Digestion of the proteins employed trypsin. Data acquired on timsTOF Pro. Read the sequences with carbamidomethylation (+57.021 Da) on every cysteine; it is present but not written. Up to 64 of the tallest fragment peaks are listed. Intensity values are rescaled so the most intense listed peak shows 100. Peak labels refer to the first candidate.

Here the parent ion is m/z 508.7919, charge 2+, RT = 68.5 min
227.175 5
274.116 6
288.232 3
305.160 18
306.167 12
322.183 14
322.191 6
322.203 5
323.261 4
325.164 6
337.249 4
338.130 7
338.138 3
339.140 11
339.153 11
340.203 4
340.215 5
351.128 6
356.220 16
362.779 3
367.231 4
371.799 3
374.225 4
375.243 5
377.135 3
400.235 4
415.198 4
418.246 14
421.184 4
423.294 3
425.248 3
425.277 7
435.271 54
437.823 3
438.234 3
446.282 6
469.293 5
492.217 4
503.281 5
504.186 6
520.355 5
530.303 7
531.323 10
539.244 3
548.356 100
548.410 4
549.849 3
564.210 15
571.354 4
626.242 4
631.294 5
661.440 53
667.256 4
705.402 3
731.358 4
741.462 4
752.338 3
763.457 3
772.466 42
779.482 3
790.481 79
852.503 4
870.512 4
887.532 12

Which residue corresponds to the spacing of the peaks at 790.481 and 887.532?
Observed 97.051, residue mass 97.053, matched to proline (P).

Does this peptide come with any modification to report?
No, nothing to report.

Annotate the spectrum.
435.271: y3; 548.356: y4; 661.440: y5; 790.481: y6; 887.532: y7; 305.160: y2-17; 418.246: y3-17; 531.323: y4-17; 772.466: y6-18; 870.512: y7-17; 338.138: b3-18; 227.175: IL internal; 356.220: EIL internal

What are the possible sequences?
EPEILIFR - confident

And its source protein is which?
Complement component c3b, tandem duplicate 2 (LOC116065646, A0A8C9XMR8, Sander lucioperca), residues 1572 to 1579.

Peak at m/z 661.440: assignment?
m/z: 661.440 | Ion: y5 | Description: the last 5 residues (ILIFR), charge 1+

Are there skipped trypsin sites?
Count: 0.